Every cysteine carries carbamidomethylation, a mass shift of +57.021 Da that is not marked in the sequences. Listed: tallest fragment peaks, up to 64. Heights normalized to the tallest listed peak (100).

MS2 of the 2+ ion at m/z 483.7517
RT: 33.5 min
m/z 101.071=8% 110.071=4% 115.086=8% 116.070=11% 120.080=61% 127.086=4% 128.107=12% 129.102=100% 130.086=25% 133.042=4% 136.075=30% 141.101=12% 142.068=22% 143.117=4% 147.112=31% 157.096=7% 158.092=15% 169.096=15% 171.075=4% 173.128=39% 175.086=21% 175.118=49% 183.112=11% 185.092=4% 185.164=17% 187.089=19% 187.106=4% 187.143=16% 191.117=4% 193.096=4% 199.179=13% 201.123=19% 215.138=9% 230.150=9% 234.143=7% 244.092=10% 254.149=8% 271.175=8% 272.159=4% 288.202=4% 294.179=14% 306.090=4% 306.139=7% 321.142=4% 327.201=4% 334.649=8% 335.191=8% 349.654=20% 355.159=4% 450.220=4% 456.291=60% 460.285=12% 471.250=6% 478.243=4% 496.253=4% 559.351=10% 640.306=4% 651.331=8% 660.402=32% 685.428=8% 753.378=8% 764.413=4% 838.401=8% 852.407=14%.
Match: unidentified
Measured neutral mass: 965.489 Da

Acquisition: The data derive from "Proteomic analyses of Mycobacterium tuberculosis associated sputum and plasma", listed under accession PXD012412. Species listed for the study: Mycobacterium tuberculosis and Homo sapiens. Sample details: extract: FASP tryptic digest. Digestion enzyme: trypsin. Measured on Q Exactive (HCD).